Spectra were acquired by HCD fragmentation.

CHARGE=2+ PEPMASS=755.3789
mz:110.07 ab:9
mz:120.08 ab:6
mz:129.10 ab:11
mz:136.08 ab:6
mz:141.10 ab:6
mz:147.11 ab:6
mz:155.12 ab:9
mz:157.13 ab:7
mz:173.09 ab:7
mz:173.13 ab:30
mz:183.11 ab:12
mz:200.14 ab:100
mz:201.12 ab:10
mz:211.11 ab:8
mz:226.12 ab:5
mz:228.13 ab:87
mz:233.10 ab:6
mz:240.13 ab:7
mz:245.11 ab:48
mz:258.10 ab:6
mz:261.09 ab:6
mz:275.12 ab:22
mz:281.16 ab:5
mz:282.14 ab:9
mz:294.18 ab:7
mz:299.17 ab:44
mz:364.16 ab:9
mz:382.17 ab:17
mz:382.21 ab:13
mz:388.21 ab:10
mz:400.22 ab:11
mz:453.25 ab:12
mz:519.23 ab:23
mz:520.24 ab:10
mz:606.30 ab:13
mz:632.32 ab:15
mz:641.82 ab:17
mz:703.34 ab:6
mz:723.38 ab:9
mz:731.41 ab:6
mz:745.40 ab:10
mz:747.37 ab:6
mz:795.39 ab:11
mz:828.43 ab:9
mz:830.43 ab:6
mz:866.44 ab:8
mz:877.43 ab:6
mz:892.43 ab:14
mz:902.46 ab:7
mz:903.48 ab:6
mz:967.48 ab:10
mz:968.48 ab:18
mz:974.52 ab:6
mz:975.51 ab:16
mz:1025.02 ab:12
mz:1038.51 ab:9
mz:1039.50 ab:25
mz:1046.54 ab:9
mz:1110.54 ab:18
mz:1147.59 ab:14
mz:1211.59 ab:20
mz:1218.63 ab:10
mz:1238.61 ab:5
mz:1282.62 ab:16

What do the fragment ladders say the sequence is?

The precursor ion (m/z 755.3789, charge 2+) has a neutral mass of 1508.743 Da.

y series, read from the C-terminus, beginning at water plus a proton (19.018):
y2 245.11: +226.09 = a gap (could be E + P, in either order)
y3 382.17: +137.06 = H
y4 519.23: +137.06 = H
y5 632.32: +113.09 = L/I
y6 745.40: +113.08 = L/I
y7 892.43: +147.03 = M(+15.99)
y8 1039.50: +147.07 = F
y9 1110.54: +71.04 = A
y10 1211.59: +101.05 = T
y11 1282.62: +71.03 = A
Last y ion to MH+: 227.13 = a gap (could be A + R, or L/I + N, or Q + V, in either order)

b-ion series, N-terminus onward, starting at 1.007 (a proton):
b2 228.13: +227.12 = a gap (could be A + R, or L/I + N, or Q + V, in either order)
b3 299.17: +71.04 = A
b4 400.22: +101.05 = T

Partial sequence: <gap 227.12>ATAFM(ox)LLHH<gap 226.09>. L = Leu or Ile.

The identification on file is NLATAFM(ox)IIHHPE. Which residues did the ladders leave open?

227.12 Da is NL, whose residues add up to 227.127.
226.09 Da is PE, whose residues add up to 226.095.
Its calculated mass is 1508.745 Da, and the precursor gives 1508.743.

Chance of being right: 0.99
Matched peaks: imm H 110.07, imm F 120.08, AT internal 173.09, a2 200.14, b2-17 211.11, b2 228.13, y2 245.11, HH internal 275.12, b3-18 281.16, b3-17 282.14, b3 299.17, y3-18 364.16, y3 382.17, b4-18 382.21, IHH internal 388.21, b4 400.22, b5-18 453.25, y4 519.23, y10^2 606.30, y5 632.32, y11^2 641.82, precursor-64^2 723.38, y6 745.40, y7-64 828.43, y7 892.43, y8 1039.50, y9-64 1046.54, y9 1110.54, y10-64 1147.59, y10 1211.59, y11-64 1218.63, y11 1282.62